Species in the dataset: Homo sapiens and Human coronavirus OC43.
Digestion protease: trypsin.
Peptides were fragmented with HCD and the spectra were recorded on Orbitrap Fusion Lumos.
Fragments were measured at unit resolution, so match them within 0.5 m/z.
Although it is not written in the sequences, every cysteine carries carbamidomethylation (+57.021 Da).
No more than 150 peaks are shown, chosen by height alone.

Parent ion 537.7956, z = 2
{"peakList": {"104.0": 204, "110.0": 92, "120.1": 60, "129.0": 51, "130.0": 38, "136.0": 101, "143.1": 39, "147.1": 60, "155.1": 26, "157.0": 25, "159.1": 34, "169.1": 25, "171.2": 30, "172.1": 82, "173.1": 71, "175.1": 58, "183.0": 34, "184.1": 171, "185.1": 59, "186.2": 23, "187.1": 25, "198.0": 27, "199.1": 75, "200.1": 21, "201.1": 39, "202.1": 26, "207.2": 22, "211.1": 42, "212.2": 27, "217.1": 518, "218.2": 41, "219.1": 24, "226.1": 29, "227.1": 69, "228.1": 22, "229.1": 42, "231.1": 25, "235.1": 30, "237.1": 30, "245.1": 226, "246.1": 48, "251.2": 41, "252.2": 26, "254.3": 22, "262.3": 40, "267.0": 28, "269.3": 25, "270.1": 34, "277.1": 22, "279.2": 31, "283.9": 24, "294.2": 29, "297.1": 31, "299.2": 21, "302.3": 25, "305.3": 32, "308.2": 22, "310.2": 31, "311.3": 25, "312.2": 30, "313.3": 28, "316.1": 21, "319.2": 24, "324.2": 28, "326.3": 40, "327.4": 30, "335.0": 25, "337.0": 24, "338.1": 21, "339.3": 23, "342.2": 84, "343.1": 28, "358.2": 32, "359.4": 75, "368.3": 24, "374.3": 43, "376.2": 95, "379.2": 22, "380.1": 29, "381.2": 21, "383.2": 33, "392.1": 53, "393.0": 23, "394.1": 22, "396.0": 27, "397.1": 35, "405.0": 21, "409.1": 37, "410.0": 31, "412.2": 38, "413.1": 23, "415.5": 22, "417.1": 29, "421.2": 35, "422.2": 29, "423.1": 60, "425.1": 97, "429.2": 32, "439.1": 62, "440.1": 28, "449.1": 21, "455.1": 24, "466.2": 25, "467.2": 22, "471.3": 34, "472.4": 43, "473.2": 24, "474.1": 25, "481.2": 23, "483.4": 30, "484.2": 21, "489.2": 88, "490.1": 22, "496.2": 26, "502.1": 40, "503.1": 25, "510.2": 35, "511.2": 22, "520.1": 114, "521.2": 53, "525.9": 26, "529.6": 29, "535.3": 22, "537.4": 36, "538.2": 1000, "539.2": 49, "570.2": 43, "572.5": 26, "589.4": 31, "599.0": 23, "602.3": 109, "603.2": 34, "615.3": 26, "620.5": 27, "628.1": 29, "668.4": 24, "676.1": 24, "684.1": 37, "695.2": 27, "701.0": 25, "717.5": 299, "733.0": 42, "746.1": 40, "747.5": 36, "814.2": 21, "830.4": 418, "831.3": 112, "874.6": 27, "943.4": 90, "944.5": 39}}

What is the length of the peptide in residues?
Residue count: 9.

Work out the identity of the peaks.
y1 +K 147.1; y3 +ND 376.2; y4 +L 489.2; y5 +L 602.3; y6 +D 717.5; y6++ 359.4; y7 +I 830.4; y8 +L 943.4; y8++ 472.4; b2 +ML 245.1; y1-H2O 129.0; y4-H2O 471.3; b2-H2O 227.1; a2 217.1; y4 iso1 490.1; y5 iso1 603.2; y7 iso1 831.3; y8 iso1 944.5

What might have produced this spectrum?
{"MLIDLLNDK": "99%"}

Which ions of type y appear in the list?
y1, y3, y4, y5, y6, y7 and y8.

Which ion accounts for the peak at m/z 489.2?
At m/z 489.2: y4, corresponding to the last 4 residues (LNDK), charge 1+.